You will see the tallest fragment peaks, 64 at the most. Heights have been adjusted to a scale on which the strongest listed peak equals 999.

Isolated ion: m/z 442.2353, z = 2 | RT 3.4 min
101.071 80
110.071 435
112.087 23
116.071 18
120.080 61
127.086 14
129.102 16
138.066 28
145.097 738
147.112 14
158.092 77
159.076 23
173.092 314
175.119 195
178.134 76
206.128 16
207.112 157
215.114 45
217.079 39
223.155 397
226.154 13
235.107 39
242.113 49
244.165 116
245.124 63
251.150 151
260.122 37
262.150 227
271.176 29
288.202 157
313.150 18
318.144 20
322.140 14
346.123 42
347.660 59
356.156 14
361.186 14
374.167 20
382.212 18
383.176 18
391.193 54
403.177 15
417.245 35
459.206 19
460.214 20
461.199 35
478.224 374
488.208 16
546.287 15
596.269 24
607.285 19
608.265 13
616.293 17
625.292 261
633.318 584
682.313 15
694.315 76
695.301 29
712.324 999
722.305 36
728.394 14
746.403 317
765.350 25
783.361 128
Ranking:
#1 HISEELR (50%)
#2 HLSEELR (50%)
Leucine and isoleucine cannot be told apart here.
Measured neutral mass: 882.456 Da
What each peak is (top candidate): 175.119 y1 +R; 288.202 y2 +L; 417.245 y3 +E; 546.287 y4 +E; 633.318 y5 +S; 746.403 y6 +I; 251.150 b2 +HI; 596.269 b5 +SEE; 158.092 y1-NH3; 271.176 y2-NH3; 616.293 y5-NH3; 728.394 y6-H2O; 223.155 a2; 346.123 SEE internal; 459.206 ISEE internal; 110.071 immonium H; 112.087 immonium R-NH3

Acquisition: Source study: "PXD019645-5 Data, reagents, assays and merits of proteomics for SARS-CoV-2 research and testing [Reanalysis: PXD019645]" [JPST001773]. The protease used was trypsin. Measured on Orbitrap Fusion Lumos.